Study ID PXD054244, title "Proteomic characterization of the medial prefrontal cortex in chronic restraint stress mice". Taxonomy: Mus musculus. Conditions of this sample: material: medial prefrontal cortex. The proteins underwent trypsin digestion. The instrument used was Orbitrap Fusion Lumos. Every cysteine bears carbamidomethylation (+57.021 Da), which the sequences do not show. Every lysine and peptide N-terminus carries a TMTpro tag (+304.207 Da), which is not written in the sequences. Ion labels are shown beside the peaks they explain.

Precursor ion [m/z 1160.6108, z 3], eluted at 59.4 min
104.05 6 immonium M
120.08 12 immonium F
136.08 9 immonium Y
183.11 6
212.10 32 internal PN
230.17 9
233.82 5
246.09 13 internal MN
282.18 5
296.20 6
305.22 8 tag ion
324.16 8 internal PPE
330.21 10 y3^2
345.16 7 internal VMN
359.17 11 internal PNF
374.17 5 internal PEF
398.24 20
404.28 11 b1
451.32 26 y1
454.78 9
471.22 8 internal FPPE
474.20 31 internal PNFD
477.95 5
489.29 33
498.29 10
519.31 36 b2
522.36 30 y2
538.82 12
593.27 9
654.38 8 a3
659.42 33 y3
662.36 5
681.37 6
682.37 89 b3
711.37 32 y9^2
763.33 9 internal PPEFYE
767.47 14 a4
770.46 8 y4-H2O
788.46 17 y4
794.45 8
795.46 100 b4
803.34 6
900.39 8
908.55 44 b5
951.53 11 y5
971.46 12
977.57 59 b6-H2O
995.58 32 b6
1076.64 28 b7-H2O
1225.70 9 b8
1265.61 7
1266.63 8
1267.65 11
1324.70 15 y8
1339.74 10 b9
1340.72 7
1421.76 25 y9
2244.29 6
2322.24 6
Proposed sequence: VDYILSVMNVPNFDFPPEFYEHAK
Assignment confidence: good
Chemical formula: C152[13C]14H241N31[15N]4O44S | Neutral mass: 3478.811 Da | Order taken from the database: V7-M8, V10-F15, P17-F19